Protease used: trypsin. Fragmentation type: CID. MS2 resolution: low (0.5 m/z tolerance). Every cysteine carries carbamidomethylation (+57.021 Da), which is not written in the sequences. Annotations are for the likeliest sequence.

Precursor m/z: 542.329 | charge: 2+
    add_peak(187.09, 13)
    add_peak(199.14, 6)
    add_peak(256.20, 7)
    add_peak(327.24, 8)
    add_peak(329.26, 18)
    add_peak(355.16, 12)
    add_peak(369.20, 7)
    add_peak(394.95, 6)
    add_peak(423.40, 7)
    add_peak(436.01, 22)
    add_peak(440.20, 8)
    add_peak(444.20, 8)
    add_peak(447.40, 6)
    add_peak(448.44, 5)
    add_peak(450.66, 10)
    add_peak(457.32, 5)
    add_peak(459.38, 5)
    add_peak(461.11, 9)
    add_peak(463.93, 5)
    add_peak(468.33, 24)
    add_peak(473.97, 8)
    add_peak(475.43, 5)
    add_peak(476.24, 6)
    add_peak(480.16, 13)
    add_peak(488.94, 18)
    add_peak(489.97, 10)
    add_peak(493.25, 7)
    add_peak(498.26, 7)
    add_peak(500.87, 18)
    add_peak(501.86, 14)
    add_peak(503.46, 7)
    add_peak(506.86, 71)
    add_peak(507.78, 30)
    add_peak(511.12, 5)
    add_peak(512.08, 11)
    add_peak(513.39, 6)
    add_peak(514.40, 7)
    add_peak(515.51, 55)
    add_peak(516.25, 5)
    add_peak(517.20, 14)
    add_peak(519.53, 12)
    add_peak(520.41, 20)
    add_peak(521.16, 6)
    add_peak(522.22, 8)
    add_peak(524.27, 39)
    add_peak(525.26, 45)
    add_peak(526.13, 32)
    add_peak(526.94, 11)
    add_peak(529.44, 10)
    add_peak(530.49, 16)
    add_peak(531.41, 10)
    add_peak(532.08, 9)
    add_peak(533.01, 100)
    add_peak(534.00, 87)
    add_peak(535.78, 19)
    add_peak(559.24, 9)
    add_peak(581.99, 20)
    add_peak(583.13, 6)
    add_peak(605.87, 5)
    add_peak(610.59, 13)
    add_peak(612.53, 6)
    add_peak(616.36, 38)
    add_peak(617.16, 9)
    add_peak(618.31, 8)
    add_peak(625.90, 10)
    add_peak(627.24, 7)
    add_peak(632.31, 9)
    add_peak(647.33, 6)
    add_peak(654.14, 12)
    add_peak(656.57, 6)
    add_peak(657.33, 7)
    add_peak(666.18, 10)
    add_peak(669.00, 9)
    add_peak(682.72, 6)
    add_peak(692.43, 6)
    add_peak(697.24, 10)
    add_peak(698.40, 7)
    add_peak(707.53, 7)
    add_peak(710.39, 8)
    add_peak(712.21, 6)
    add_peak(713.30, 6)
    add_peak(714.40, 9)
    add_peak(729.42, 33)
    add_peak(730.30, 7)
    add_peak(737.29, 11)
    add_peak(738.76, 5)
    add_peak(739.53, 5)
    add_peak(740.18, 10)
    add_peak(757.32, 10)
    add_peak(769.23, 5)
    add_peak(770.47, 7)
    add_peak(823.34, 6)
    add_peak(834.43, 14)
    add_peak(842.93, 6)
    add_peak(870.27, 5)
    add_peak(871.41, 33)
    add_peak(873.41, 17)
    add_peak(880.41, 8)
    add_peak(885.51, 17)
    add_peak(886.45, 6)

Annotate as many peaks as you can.
- 187.09: y2-NH3
- 199.14: b2
- 256.20: b3
- 327.24: a4
- 355.16: b4
- 468.33: b5
- 525.26: b6
- 533.01: precursor-H2O++
- 559.24: y6
- 616.36: y7
- 617.16: y7 M+1
- 729.42: y8
- 730.30: y8 M+1
- 885.51: y10
- 886.45: y10 M+1

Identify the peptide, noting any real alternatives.
VVGVLGGGQLGK
ID confidence: firm

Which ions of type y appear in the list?
y6, y7, y8 and y10.

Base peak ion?
What appears at m/z 533.01 is precursor-H2O++, namely the whole peptide after loss of water.